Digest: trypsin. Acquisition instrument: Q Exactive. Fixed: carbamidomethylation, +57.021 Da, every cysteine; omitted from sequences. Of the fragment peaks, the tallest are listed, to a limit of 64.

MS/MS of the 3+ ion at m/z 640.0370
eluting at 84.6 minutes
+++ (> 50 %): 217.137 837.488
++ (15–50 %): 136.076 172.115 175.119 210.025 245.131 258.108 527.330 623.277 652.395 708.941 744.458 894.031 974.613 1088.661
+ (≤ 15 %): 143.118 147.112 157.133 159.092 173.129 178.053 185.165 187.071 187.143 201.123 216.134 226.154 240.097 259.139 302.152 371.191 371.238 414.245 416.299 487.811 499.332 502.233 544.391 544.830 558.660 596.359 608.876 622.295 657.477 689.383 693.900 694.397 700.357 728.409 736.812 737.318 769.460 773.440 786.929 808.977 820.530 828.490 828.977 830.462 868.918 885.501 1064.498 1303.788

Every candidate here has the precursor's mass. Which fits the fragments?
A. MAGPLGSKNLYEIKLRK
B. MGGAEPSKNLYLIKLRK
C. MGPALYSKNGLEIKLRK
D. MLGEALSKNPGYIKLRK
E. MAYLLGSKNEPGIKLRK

Option D.

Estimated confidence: very strong
Explained peaks:
| m/z | ion |
|---|---|
| 136.08 | Imm-Y |
| 147.11 | y1 |
| 173.13 | internal LS-CO |
| 187.07 | internal GE |
| 201.12 | internal LS |
| 216.13 | internal SK |
| 217.14 | a2 |
| 240.10 | internal GEA-H2O |
| 245.13 | b2 |
| 258.11 | internal GEA |
| 302.15 | b3 |
| 371.19 | internal LGEA |
| 416.30 | y3 |
| 487.81 | y8++ |
| 502.23 | b5 |
| 544.39 | y4 |
| 544.83 | y9++ |
| 558.66 | y15+++ |
| 596.36 | y16+++ |
| 608.88 | y10++ |
| 652.40 | y11++ |
| 657.48 | y5 |
| 708.94 | y12++ |
| 744.46 | y13++ |
| 808.98 | y14++ |
| 820.53 | y6 |
| 828.49 | y15-H2O++ |
| 828.98 | y15-NH3++ |
| 837.49 | y15++ |
| 894.03 | y16++ |
| 974.61 | y8 |
| 1088.66 | y9 |
| 1303.79 | y11 |